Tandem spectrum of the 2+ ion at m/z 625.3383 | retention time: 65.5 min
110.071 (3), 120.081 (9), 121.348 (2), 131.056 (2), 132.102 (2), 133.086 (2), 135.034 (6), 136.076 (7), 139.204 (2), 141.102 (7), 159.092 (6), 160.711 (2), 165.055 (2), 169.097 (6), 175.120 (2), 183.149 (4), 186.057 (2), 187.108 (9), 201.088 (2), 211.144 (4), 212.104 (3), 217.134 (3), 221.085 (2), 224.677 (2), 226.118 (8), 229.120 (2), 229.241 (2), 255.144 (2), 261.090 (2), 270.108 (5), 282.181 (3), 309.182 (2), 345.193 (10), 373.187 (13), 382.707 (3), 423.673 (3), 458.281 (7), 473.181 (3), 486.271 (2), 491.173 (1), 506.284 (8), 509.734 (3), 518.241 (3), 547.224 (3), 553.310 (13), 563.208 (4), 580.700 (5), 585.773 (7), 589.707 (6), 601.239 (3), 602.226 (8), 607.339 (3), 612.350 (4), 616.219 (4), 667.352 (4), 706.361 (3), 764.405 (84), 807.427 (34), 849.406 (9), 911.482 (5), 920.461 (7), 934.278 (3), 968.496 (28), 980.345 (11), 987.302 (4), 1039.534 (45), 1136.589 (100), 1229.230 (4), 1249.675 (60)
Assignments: 175.120 = y1 | 553.310 = y5 | 667.352 = y6 | 764.405 = y7 | 382.707 = y7++ | 911.482 = y8 | 968.496 = y9 | 1039.534 = y10 | 1136.589 = y11 | 211.144 = b2 | 282.181 = b3 | 486.271 = b5 | 255.144 = y2-NH3 | 183.149 = a2 | 1249.675 = precursor | 141.102 = int. PA-CO | 169.097 = int. PA | 212.104 = int. PN | 226.118 = int. PAG | 373.187 = int. PAGF | 120.081 = imm(F)
Call: IPAGFPNPPSPR [high]
PTMs: none; Monoisotopic mass: 1248.6615 Da; Error: +0.4 ppm; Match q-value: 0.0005; Protein's organism: Homo sapiens; Residues the ladder does not order: P8-P11

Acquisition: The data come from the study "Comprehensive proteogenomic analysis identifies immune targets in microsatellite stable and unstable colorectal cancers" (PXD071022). Taxonomy: Homo sapiens. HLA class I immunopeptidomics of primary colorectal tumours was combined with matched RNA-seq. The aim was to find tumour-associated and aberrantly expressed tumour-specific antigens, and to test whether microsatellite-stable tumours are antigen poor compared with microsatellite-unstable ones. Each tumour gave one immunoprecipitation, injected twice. Conditions of this sample: material: primary tumor tissue (colon); clinical group: colorectal adenocarcinoma; extract: HLA class I peptides (W6/32 immunoprecipitation). Enzyme: none (no digestion step). Data acquired on Orbitrap Ascend.